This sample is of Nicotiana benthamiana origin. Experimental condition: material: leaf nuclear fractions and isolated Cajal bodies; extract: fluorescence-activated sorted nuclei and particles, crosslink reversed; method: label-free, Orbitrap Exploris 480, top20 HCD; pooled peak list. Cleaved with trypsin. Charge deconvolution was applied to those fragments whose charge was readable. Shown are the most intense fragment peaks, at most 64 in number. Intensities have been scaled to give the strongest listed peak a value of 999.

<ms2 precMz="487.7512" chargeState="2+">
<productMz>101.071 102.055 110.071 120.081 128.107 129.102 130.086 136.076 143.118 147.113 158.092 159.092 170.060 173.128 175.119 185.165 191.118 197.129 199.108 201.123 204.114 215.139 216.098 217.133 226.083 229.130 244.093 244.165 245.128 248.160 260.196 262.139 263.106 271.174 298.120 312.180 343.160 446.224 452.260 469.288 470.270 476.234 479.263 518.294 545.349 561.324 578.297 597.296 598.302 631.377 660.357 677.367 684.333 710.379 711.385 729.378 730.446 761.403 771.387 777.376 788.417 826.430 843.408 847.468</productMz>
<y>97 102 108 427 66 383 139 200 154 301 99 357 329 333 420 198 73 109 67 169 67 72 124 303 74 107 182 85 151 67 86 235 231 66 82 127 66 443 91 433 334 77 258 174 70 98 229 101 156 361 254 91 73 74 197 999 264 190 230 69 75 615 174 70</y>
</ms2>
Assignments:
101.071	Q immonium
129.102	y1-H2O
130.086	y1-NH3
147.113	y1
159.092	W immonium
262.139	y2
298.120	b2-NH3
476.234	y4
660.357	y6
771.387	y7-NH3
788.417	y7
Suggested sequence: WQAIVDDK
Certainty: strong
PTMs: none
Calculated monoisotopic mass: 973.4869 Da
Error: +1.0 ppm
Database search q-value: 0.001